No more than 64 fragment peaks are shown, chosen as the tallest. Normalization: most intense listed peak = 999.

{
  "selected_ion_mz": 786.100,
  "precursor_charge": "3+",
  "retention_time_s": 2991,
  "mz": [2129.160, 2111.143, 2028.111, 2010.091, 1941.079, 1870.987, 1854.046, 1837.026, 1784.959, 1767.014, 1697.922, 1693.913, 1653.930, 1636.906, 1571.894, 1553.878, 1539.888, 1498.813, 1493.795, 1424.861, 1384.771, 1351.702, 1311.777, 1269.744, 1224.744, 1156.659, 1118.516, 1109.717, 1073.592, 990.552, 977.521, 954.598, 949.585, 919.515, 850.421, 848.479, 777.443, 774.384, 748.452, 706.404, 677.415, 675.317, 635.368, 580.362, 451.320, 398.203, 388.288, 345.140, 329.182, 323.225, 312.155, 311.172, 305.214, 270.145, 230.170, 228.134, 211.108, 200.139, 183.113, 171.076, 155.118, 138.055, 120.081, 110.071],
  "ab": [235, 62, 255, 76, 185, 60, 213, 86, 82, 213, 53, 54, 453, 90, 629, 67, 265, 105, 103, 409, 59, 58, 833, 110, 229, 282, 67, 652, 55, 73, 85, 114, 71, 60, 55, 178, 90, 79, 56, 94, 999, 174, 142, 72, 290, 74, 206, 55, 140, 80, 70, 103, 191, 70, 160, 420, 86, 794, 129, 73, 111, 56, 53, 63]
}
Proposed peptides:
#1 NLTSSSLNDISDK(+304.21)PEK(+304.21) | secure
Formula: C88[13C]14H172N22[15N]4O36; Matched intensity: 66%; Protein match: Electrogenic sodium bicarbonate cotransporter 1 (Slc4a4, Q9JI66); Protein positions: 252-267; Neutral mass: 2355.278 Da; Stretches of unproven order: N1-L2
Interpreted peaks: 677.42 [y3]; 1311.78 [y6]; 200.14 [a2]; 1109.72 [y4]; 1653.93 [y9]; 228.13 [b2]; 1424.86 [y7]; 451.32 [y1]; 1539.89 [y8]; 2028.11 [y13]; 2129.16 [y14]; 1224.74 [y5]; 1767.01 [y10]; 1854.05 [y11]; 305.21 [cleaved tag]; 1941.08 [y12]; 635.37 [int(SDK(+304.21))]; 329.18 [b3]; 311.17 [b3-H2O]; 1636.91 [y9-NH3]; 211.11 [b2-NH3]; 1837.03 [y11-NH3]; 2010.09 [y13-H2O]; 398.20 [b4-H2O]; 580.36 [y2]; 312.16 [b3-NH3]; 2111.14 [y14-H2O]; 748.45 [int(ISDK(+304.21))]

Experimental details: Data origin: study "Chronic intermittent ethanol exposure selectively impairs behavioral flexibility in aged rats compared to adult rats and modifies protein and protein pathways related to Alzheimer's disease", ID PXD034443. Sample: Rattus norvegicus. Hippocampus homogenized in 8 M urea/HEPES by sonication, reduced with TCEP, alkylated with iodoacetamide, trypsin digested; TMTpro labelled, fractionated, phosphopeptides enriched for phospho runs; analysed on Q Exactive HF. Experimental condition: material: hippocampus; time: young adult (8 weeks old at start); tmt mix: ethanol gavage and water gavage rats; fraction: 19. Protease: trypsin. Spectra from Q Exactive HF.